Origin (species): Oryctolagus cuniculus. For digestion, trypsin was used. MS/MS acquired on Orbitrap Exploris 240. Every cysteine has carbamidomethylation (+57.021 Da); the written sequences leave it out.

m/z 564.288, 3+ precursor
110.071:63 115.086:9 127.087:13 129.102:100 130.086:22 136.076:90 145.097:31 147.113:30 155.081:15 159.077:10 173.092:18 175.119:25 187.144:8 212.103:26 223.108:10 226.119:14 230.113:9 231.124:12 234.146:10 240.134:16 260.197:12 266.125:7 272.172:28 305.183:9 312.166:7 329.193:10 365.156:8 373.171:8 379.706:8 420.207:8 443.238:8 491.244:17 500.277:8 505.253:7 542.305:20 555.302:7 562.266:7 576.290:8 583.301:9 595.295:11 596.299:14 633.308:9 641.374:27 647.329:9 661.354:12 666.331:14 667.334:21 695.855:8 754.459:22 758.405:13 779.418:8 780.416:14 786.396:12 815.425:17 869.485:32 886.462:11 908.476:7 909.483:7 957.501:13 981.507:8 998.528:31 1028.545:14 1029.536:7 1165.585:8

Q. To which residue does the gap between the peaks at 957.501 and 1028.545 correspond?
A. A gap of 71.044 fits alanine (A), residue mass 71.037.

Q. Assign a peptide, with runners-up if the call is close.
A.
#1 ATGAPQHAAAGPGLADASK, probability 99%

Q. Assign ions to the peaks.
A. 147.113 = y1, 234.146 = y2, 305.183 = y3, 420.207 = y4, 491.244 = y5, 661.354 = y7, 758.405 = y8, 379.706 = y8++, 815.425 = y9, 886.462 = y10, 957.501 = y11, 1028.545 = y12, 1165.585 = y13, 583.301 = y13++, 647.329 = y14++, 695.855 = y15++, 173.092 = b2, 230.113 = b3, 129.102 = y1-H2O, 130.086 = y1-NH3, 155.081 = b2-H2O, 212.103 = b3-H2O, 145.097 = a2, 226.119 = int. GAP, 505.253 = int. PQHAA, 576.290 = int. PQHAAA, 110.071 = immonium H
Another precursor seems to contribute: KEDIVVNPGR, 2+, precursor 563.81. Ions: 175.119 = y1, 329.193 = y3, 373.171 = b3, 443.238 = y4, 542.305 = y5, 641.374 = y6, 754.459 = y7, 869.485 = y8, 998.528 = y9